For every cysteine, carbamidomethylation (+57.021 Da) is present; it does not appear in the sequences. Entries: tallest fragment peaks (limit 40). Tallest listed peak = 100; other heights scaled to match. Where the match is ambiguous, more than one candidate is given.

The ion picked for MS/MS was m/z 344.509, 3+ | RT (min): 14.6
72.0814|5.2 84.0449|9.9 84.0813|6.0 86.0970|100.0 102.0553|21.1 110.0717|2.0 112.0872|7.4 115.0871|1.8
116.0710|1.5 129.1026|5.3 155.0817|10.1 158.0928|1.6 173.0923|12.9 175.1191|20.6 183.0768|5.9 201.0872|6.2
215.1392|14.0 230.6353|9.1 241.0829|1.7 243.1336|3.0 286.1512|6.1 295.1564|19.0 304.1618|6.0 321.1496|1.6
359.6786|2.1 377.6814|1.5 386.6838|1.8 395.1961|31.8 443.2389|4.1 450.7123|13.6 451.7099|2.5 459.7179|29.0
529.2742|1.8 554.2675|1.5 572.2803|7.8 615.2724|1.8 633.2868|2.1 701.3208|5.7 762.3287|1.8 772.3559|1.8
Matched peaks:
  84.0449 immonium E-18
  86.0970 immonium L/I
  102.0553 immonium E
  112.0872 immonium R-17
  158.0928 y1-17
  173.0923 int EA-28
  175.1191 y1
  183.0768 int EA-18
  201.0872 int EA
  215.1392 a2
  230.6353 y3(2+)
  243.1336 b2
  286.1512 y2-18
  295.1564 y4(2+)
  304.1618 y2
  359.6786 y5(2+)
  386.6838 y6-17(2+)
  395.1961 y6(2+)
  443.2389 y3-17
  450.7123 y7-18(2+)
  459.7179 y7(2+)
  572.2803 y4-17
  701.3208 y5-17
  772.3559 y6-17
Suggested sequence: LEAEERER
Probability correct: 99%
Could also be: none found
Monoisotopic mass: 1030.5043 Da; Intensity explained: 88%; Cleavages seen: 7 of 7; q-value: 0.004; Source protein: Caldesmon (CALD1, Q05682); Location: 272-279; Species: Homo sapiens; Residues whose order the peaks leave open: none

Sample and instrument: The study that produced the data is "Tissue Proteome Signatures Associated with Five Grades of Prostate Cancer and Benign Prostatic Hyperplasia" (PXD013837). This one is from Homo sapiens. Conditions of this sample: material: prostate tissue; clinical group: benign prostatic hyperplasia. Proteins were digested with trypsin. Instrument = Q Exactive; fragmentation = HCD.